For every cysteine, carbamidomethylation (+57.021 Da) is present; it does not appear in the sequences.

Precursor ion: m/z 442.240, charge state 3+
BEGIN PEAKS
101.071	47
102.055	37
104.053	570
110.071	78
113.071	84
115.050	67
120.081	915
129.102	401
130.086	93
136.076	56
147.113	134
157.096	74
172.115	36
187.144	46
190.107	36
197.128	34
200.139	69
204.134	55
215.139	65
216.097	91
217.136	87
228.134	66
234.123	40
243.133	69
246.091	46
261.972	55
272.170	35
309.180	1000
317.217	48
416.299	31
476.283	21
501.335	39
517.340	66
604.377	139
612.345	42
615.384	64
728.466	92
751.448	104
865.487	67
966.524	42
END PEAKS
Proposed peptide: GGMLTNFSTIRK
Est. probability: 99%
Close rivals: none
Modifications: none
Formula: C57H97N17O17S
Calculated monoisotopic mass: 1323.6969 Da
Cleavages seen: 9 of 11
Neutral mass: 1323.698 Da
Residues the ladder does not order: I10-R11
Interpreted peaks:
BEGIN PEAKS
101.071	47 (n/a)
102.055	37 (n/a)
104.053	570 (M immonium)
110.071	78 (n/a)
113.071	84 (n/a)
115.050	67 (b(2)+)
120.081	915 (F immonium)
129.102	401 (y(1)-H2O+)
130.086	93 (y(1)-NH3+)
136.076	56 (n/a)
147.113	134 (y(1)+)
157.096	74 (n/a)
172.115	36 (n/a)
187.144	46 (int. LT-CO)
190.107	36 (n/a)
197.128	34 (int. LT-H2O)
200.139	69 (y(3)-NH3++)
204.134	55 (n/a)
215.139	65 (int. LT)
216.097	91 (int. TN)
217.136	87 (n/a)
228.134	66 (n/a)
234.123	40 (n/a)
243.133	69 (n/a)
246.091	46 (b(3)+)
261.972	55 (n/a)
272.170	35 (n/a)
309.180	1000 (n/a)
317.217	48 (n/a)
416.299	31 (y(3)+)
476.283	21 (n/a)
501.335	39 (n/a)
517.340	66 (y(4)+)
604.377	139 (y(5)+)
612.345	42 (n/a)
615.384	64 (n/a)
728.466	92 (n/a)
751.448	104 (y(6)+)
865.487	67 (y(7)+)
966.524	42 (y(8)+)
END PEAKS

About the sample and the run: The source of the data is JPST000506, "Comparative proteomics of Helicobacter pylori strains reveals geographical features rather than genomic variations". Sample conditions: organism: Helicobacter pylori. Peptides were generated by digestion with trypsin.